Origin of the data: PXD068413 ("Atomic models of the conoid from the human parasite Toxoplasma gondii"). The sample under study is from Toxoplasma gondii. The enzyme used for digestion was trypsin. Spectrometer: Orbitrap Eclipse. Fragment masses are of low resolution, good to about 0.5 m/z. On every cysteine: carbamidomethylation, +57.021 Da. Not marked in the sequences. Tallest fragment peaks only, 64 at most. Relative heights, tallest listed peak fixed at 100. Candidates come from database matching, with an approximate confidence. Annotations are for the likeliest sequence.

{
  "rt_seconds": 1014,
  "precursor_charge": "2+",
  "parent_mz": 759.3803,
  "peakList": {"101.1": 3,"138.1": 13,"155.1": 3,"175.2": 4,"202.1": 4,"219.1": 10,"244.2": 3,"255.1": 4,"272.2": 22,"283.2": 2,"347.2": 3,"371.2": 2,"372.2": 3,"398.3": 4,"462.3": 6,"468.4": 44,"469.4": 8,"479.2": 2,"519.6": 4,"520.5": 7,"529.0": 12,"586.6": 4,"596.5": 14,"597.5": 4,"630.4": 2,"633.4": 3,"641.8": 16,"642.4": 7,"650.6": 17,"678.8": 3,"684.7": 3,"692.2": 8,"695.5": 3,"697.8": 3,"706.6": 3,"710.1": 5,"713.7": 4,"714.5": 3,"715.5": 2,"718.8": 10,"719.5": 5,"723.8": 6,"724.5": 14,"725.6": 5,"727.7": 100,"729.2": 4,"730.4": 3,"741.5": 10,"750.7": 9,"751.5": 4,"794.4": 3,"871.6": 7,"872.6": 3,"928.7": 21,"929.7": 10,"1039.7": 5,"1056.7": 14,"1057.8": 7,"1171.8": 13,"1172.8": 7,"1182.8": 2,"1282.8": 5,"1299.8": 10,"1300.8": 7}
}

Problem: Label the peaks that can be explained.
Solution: 175.2 (y1 +R), 272.2 (y2 +P), 371.2 (y3 +V), 468.4 (y4 +P), 596.5 (y5 +K), 724.5 (y6 +Q), 871.6 (y7 +F), 928.7 (y8 +G), 1056.7 (y9 +Q), 529.0 (y9++), 1171.8 (y10 +D), 1299.8 (y11 +Q), 650.6 (y11++), 219.1 (b2 +AM[Oxidation]), 347.2 (b3 +Q), 462.3 (b4 +D), 794.4 (b7 +QGF), 706.6 (y6-H2O), 1039.7 (y9-NH3), 1282.8 (y11-NH3), 202.1 (b2-NH3), 630.4 (b6-NH3), 750.7 (prec-H2O++), 469.4 (y4 isotope), 597.5 (y5 isotope), 725.6 (y6 isotope), 872.6 (y7 isotope), 929.7 (y8 isotope), 1057.8 (y9 isotope), 1172.8 (y10 isotope), 1300.8 (y11 isotope)

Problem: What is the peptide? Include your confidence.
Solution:
1) AM[Oxidation]QDQGFQKPVPR [near certain]

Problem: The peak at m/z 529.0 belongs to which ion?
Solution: At m/z 529.0 the ion is y9++, which denotes the last 9 residues (QGFQKPVPR), charge 2+.

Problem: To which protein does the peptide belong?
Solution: Uncharacterized protein (TGME49_228770, S8F1K1), residues 93 to 105.